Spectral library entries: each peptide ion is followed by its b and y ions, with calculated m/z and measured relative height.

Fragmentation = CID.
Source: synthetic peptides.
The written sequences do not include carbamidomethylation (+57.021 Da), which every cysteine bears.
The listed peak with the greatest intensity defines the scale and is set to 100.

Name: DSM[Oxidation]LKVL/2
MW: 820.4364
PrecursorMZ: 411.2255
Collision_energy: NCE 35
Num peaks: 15
132.102 27 y1
203.066 7 b2
231.170 33 y2
296.144 3 b5^2
310.196 14 y5^2
345.678 15 b6^2
350.102 18 b3
353.712 22 y6^2
359.265 23 y3
463.186 25 b4
472.349 32 y4
591.281 26 b5
619.385 22 y5
690.349 100 b6
706.417 1 y6

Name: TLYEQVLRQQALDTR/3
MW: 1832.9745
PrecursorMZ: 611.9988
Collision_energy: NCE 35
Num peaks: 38
175.119 1 y1
196.100 1 y3^2
215.139 4 b2
276.167 9 y2
288.161 1 y5^2
352.190 1 y6^2
378.202 1 b3
391.194 3 y3
416.220 1 y7^2
494.270 18 y8^2
502.282 9 b8^2
504.278 15 y4
507.245 2 b4
550.812 7 y9^2
566.311 3 b9^2
575.315 15 y5
600.346 5 y10^2
630.341 8 b10^2
635.304 1 b5
664.376 8 y11^2
665.859 21 b11^2
703.373 2 y6
722.401 7 b12^2
728.897 13 y12^2
734.372 3 b6
779.915 5 b13^2
810.429 100 y13^2
830.439 2 b14^2
831.432 8 y7
847.456 4 b7
866.971 1 y14^2
1003.557 3 b8
1100.617 1 y9
1131.616 1 b9
1259.674 1 b10
1327.744 1 y11
1330.711 1 b11
1443.795 1 b12

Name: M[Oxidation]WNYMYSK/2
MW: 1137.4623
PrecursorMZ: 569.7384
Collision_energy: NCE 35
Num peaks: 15
234.145 17 y2
334.122 27 b2
346.160 1 y5^2
397.208 38 y3
403.181 1 y6^2
448.165 12 b3
496.221 3 y7^2
528.249 41 y4
611.228 14 b4
691.312 46 y5
742.269 10 b5
805.355 100 y6
905.332 11 b6
991.434 13 y7
992.364 9 b7

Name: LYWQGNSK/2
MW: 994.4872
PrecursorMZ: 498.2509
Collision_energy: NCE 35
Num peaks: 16
147.113 1 y1
234.145 2 y2
267.138 1 y5^2
277.155 25 b2
348.188 1 y3
360.177 12 y6^2
405.209 16 y4
441.709 5 y7^2
463.234 8 b3
533.268 13 y5
591.293 5 b4
648.314 1 b5
719.347 100 y6
762.357 2 b6
849.389 1 b7
882.410 6 y7

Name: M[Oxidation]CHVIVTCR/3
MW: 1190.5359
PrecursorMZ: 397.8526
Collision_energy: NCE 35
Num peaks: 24
168.078 1 y2^2
175.119 1 y1
218.602 8 y3^2
268.136 14 y4^2
272.604 6 b4^2
308.073 1 b2
329.146 43 b5^2
335.150 11 y2
374.213 1 y6^2
378.680 14 b6^2
429.204 4 b7^2
436.197 83 y3
442.742 4 y7^2
445.132 12 b3
509.219 1 b8^2
522.758 7 y8^2
535.266 100 y4
544.201 29 b4
648.350 9 y5
657.285 22 b5
747.418 1 y6
756.353 3 b6
857.401 1 b7
1017.431 1 b8

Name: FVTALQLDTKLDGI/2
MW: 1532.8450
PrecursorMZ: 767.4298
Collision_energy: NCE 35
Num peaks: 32
247.144 2 b2
304.150 6 y3
348.192 3 b3
381.206 1 y7^2
417.234 3 y4
419.229 4 b4
437.748 1 y8^2
501.777 1 y9^2
532.313 13 b5
545.329 7 y5
558.319 1 y10^2
559.316 12 b10^2
615.858 10 b11^2
644.361 6 y12^2
646.377 12 y6
660.372 14 b6
673.372 100 b12^2
693.896 1 y13^2
701.882 73 b13^2
761.404 1 y7
773.456 9 b7
874.488 20 y8
888.483 11 b8
989.530 12 b9
1002.547 15 y9
1115.631 7 y10
1117.625 19 b10
1186.668 4 y11
1230.709 30 b11
1287.715 6 y12
1345.736 13 b12
1402.758 5 b13

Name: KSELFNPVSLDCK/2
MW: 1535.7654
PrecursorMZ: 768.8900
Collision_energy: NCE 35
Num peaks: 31
216.134 1 b2
307.143 48 y2
345.177 8 b3
360.190 4 b6^2
361.181 5 y6^2
422.170 15 y3
458.250 7 b8^2
458.261 7 b4
466.729 2 y8^2
501.766 5 b9^2
535.254 12 y4
540.263 8 y9^2
558.308 4 b10^2
605.329 28 b5
622.286 37 y5
661.326 17 y11^2
695.837 17 b12^2
719.372 37 b6
721.355 14 y6
816.425 10 b7
818.408 100 y7
915.493 18 b8
932.451 48 y8
1002.525 10 b9
1079.519 28 y9
1115.609 22 b10
1192.603 5 y10
1230.636 71 b11
1321.646 9 y11
1390.667 22 b12
1408.678 32 y12